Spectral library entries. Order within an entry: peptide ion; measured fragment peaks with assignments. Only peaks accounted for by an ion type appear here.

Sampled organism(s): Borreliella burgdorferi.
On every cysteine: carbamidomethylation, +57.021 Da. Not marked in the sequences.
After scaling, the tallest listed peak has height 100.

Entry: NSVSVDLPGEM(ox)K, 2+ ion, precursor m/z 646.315
129.102 100 y1-H2O
130.086 18 y1-NH3
147.113 29 y1
174.087 18 a2
184.072 15 b2-H2O
187.108 9 int SV
202.082 23 b2
283.141 25 b3-H2O
284.125 16 b3-NH3
294.147 10 y2
301.151 19 b3
370.174 10 b4-H2O
513.268 40 y5-CH4SO
577.266 79 y5
626.356 10 y6-CH4SO
690.354 20 y6
805.377 26 y7
904.444 17 y8
927.479 18 y9-CH4SO
991.479 41 y9
1090.549 12 y10
Probability correct: 99%